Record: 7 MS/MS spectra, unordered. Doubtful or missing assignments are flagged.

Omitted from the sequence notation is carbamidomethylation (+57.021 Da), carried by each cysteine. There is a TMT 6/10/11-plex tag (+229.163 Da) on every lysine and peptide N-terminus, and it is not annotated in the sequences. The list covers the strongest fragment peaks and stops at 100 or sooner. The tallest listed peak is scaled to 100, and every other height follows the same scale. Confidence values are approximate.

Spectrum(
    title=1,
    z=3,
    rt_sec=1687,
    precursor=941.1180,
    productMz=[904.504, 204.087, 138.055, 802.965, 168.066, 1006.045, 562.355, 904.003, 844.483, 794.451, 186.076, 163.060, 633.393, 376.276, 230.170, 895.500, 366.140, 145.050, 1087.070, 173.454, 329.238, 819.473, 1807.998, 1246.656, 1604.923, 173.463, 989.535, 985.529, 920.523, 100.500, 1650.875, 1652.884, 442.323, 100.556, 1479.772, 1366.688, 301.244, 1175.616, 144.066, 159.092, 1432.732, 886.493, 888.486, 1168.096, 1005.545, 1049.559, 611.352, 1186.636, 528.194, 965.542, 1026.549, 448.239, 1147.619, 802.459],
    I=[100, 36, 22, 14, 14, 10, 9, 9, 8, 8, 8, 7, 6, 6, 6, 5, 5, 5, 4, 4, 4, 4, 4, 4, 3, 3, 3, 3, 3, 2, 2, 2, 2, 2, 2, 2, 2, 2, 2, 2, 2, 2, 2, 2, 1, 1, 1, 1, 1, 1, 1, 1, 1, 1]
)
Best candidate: VIN(HexNAc2Hex5)ETWAWK, probability 0.90
PTMs: an N-glycan of composition HexNAc2Hex5 on N3 | Cleavages seen: 8 of 8 | Precursor neutral mass: 2820.332 Da
Labelled peaks:
138.055: ox HexNAc fragment
144.066: ox HexNAc fragment
159.092: W immonium
168.066: ox HexNAc-2H2O
186.076: ox HexNAc-H2O
204.087: ox HexNAc
230.170: cleaved tag
301.244: a1
329.238: b1
366.140: ox HexHexNAc
376.276: y1
442.323: b2
528.194: ox Hex2HexNAc
562.355: y2
633.393: y3
802.965: Y0++
819.473: y4
904.504: Y1++
920.523: y5
1006.045: Y2++
1026.549: b7-NH3
1049.559: y6
1087.070: Y3++
1168.096: Y4++
1604.923: Y0
1807.998: Y1

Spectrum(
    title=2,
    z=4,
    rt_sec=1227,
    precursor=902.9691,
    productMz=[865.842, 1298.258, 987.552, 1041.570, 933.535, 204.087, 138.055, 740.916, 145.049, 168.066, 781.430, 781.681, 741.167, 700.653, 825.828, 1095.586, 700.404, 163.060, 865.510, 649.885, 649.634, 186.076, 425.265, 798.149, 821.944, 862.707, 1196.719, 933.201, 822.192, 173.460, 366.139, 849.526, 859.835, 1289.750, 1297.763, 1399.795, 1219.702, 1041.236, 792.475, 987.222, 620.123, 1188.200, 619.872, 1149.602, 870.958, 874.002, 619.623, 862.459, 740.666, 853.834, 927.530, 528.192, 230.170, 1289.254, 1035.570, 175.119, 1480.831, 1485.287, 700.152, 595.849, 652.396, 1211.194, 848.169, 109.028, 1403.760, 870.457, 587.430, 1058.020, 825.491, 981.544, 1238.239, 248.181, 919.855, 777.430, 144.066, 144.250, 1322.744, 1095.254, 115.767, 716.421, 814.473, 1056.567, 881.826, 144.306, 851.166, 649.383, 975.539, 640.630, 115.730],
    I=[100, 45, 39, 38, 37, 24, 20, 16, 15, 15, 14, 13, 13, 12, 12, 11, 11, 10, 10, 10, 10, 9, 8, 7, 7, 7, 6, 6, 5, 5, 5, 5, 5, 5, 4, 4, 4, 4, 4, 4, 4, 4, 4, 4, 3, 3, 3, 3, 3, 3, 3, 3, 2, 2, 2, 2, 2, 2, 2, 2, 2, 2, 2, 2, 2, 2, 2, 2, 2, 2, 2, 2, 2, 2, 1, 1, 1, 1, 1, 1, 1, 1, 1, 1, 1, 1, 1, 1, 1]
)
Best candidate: KFDVNQLQN(HexNAc2Hex5)TTIKR, probability 0.90
PTMs: an N-glycan of composition HexNAc2Hex5 on N9 | Cleavages seen: 6 of 13 | Precursor neutral mass: 3607.847 Da
Labelled peaks:
138.055: ox HexNAc fragment
144.066: ox HexNAc fragment
168.066: ox HexNAc-2H2O
175.119: y1
186.076: ox HexNAc-H2O
204.087: ox HexNAc
230.170: cleaved tag
366.139: ox HexHexNAc
425.265: b3++
528.192: ox Hex2HexNAc
587.430: b1
595.849: b6++
649.634: Y1++++
649.885: Y1++++ isotope
652.396: b7++
700.404: Y2++++
700.653: Y2++++ isotope
716.421: b8++
740.916: Y3++++
741.167: Y3++++ isotope
781.430: Y4++++
781.681: Y4++++ isotope
798.149: Y0+++
821.944: Y5++++
822.192: Y5++++ isotope
849.526: b3
865.842: Y1+++
933.535: Y2+++
987.552: Y3+++
1041.570: Y4+++
1095.586: Y5+++
1196.719: Y0++
1298.258: Y1++
1399.795: Y2++
1480.831: Y3++

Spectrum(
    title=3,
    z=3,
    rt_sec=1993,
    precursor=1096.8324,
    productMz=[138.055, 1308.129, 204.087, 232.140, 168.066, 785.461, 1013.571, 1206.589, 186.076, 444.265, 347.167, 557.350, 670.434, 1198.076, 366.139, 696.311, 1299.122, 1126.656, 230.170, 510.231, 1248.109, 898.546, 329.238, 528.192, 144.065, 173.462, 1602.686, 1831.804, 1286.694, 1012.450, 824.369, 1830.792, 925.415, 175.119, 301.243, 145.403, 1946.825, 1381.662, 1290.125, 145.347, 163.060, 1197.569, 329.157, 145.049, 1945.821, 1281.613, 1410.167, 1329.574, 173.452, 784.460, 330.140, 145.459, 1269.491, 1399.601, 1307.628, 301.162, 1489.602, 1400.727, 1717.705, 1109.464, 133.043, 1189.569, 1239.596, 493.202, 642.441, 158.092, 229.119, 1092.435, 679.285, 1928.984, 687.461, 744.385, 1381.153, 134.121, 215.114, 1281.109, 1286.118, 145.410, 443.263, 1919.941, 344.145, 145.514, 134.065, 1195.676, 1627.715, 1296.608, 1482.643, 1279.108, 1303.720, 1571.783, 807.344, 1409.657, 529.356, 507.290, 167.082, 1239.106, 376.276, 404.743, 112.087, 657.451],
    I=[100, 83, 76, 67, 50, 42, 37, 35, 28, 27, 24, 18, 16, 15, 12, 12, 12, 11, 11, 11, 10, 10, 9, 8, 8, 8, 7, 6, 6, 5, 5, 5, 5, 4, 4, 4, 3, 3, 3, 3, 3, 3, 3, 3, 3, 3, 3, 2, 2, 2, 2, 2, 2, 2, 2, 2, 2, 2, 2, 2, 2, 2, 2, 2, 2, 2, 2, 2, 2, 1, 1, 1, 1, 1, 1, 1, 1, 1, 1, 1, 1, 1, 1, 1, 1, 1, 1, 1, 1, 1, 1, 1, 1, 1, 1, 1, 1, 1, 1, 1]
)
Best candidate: unidentified
Precursor neutral mass: 3287.475 Da

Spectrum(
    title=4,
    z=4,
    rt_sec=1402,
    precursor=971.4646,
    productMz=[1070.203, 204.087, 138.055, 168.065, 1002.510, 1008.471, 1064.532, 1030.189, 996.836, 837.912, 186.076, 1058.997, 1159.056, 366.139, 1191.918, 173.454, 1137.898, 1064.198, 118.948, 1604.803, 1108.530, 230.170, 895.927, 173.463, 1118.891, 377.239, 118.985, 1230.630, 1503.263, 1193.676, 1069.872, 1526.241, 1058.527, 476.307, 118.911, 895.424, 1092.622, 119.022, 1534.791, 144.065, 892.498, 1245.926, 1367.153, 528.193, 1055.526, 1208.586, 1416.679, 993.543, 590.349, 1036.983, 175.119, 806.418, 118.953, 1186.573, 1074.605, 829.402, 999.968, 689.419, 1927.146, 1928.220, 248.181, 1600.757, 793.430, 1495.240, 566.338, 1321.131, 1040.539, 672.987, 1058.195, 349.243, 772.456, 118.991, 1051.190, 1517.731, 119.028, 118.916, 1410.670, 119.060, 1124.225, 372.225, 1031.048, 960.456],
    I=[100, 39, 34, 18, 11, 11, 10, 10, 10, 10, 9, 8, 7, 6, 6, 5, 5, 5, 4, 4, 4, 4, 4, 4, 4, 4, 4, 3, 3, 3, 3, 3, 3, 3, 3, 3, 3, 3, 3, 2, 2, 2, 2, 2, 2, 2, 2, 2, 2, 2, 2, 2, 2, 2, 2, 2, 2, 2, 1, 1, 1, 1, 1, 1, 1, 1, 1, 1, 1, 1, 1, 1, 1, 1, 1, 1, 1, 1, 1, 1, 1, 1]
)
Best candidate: no peptide assigned
Precursor neutral mass: 3881.829 Da

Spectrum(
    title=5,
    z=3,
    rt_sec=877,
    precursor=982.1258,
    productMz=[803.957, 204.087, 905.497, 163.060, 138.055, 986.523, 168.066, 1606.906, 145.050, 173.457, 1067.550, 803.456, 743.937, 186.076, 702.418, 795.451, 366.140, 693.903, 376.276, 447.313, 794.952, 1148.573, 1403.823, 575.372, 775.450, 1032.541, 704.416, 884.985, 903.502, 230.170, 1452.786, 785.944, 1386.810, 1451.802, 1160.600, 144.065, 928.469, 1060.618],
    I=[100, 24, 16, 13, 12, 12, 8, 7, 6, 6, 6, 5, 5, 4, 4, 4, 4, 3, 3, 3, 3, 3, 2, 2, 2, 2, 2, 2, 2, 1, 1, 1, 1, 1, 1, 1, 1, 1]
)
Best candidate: N(HexNAc2Hex7)ATLAEQAK, probability 0.90
PTMs: an N-glycan of composition HexNAc2Hex7 on N1 | Cleavages seen: 6 of 8 | Precursor neutral mass: 2943.356 Da
Labelled peaks:
138.055: ox HexNAc fragment
144.065: ox HexNAc fragment
168.066: ox HexNAc-2H2O
186.076: ox HexNAc-H2O
204.087: ox HexNAc
230.170: cleaved tag
366.140: ox HexHexNAc
376.276: y1
447.313: y2
575.372: y3
702.418: Y0++
704.416: y4
775.450: y5
803.957: Y1++
905.497: Y2++
986.523: Y3++
1060.618: y8
1067.550: Y4++
1148.573: Y5++
1403.823: Y0
1606.906: Y1

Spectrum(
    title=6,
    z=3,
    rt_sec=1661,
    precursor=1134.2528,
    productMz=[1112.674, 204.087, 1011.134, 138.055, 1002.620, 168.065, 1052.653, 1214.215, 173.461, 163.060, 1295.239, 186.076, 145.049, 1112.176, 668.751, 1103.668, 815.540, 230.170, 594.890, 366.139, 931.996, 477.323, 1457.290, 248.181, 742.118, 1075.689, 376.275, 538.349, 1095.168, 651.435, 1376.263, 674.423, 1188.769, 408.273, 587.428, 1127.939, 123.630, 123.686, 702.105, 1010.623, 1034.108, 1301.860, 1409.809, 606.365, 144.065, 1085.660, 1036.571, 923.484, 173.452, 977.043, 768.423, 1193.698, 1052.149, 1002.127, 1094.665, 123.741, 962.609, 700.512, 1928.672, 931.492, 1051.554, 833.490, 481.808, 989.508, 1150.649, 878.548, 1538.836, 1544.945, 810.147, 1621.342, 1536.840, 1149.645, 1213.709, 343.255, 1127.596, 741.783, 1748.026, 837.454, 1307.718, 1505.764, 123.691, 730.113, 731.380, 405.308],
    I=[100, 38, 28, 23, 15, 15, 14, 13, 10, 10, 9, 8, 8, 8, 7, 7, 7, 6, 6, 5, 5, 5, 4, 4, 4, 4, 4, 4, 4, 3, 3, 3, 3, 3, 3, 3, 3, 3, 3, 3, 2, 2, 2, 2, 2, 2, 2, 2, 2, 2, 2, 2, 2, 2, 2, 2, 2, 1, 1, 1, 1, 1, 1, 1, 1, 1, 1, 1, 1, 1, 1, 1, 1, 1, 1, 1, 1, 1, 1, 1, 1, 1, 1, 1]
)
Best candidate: KLDFIILN(HexNAc2Hex6)ETK isolated at M+1, probability 0.90
PTMs: an N-glycan of composition HexNAc2Hex6 on N8 | Cleavages seen: 10 of 10 | Precursor neutral mass: 3399.737 Da (M+1 peak)
Labelled peaks:
138.055: ox HexNAc fragment
144.065: ox HexNAc fragment
168.065: ox HexNAc-2H2O
186.076: ox HexNAc-H2O
204.087: ox HexNAc
230.170: cleaved tag
366.139: ox HexHexNAc
376.275: y1
408.273: b3++
477.323: y2
481.808: b4++
538.349: b5++
587.428: b1
594.890: b6++
606.365: y3
651.435: b7++
674.423: Y0+++
700.512: b2
742.118: Y1+++
815.540: b3
833.490: y5
962.609: b4
1011.134: Y0++
1075.689: b5
1112.674: Y1++
1188.769: b6
1214.215: Y2++
1295.239: Y3++
1301.860: b7
1376.263: Y4++
1457.290: Y5++
1544.945: b9

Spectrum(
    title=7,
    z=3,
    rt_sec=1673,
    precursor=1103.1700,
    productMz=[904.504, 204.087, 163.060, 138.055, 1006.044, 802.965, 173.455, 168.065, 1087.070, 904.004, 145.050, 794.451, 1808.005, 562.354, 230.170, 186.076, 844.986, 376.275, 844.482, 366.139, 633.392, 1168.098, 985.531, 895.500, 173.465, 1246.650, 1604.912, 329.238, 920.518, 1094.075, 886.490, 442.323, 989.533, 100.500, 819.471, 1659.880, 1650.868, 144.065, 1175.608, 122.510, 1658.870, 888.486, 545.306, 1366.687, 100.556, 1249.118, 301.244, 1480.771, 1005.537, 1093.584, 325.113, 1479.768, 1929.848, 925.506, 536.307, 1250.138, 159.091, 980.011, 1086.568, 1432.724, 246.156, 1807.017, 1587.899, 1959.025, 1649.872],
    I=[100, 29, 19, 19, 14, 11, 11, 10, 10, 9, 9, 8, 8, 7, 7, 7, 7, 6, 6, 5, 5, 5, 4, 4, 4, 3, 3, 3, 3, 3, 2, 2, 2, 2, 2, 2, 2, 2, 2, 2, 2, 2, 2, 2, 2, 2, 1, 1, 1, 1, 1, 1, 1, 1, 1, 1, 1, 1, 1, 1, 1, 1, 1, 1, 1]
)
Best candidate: VIN(HexNAc2Hex8)ETWAWK, probability 0.90
PTMs: an N-glycan of composition HexNAc2Hex8 on N3 | Cleavages seen: 7 of 8 | Precursor neutral mass: 3306.488 Da
Labelled peaks:
138.055: ox HexNAc fragment
144.065: ox HexNAc fragment
159.091: W immonium
168.065: ox HexNAc-2H2O
186.076: ox HexNAc-H2O
204.087: ox HexNAc
230.170: cleaved tag
301.244: a1
329.238: b1
366.139: ox HexHexNAc
376.275: y1
442.323: b2
562.354: y2
633.392: y3
802.965: Y0++
819.471: y4
904.504: Y1++
920.518: y5
1006.044: Y2++
1087.070: Y3++
1168.098: Y4++
1249.118: Y5++
1604.912: Y0
1808.005: Y1

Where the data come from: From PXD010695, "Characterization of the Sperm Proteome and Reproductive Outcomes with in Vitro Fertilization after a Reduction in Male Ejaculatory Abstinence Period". Sample organism: Homo sapiens. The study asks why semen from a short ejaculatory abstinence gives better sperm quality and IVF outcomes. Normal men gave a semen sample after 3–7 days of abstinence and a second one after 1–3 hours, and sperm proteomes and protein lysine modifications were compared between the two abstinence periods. Digestion: trypsin. Instrument: Orbitrap Fusion; fragmentation: HCD.